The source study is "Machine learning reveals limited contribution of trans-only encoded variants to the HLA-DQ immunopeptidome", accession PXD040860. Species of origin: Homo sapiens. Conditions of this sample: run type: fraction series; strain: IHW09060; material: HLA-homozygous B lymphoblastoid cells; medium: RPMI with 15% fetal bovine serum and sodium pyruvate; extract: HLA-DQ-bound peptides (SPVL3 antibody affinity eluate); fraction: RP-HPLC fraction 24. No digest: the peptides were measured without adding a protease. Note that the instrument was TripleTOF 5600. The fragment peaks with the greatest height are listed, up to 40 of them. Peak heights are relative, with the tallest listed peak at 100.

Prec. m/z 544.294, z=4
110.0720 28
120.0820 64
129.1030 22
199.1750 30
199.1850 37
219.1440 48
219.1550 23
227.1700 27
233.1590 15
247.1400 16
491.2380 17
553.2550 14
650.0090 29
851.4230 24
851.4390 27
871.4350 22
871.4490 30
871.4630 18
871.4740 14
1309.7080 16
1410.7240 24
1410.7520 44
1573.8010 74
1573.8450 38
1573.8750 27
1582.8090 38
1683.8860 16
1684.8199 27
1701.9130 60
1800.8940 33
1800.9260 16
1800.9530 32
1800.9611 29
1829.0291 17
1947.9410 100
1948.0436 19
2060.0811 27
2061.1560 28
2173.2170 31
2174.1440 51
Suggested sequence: ILFVQYFHRVPFHRVDT
Estimated confidence: 90%
Modified residues: none
Calculated monoisotopic mass: 2173.1585 Da
Intensity explained: 42%
Cleavages seen: 7 of 16
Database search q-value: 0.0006
Organism: Homo sapiens
Precursor neutral mass: 2173.147 Da
Order taken from the database: F7-V10, P11-T17
Explained peaks: 1573.80: y12, 120.08: imm. F, 1701.91: y13, 1410.75: y11, 199.19: a2, 871.45: y7, 650.01: y15+++, 2061.16: y16, 110.07: imm. H, 851.44: y13++, 1684.82: y13-NH3, 227.17: b2, 1948.04: y15, 1683.89: y13-H2O, 1800.93: y14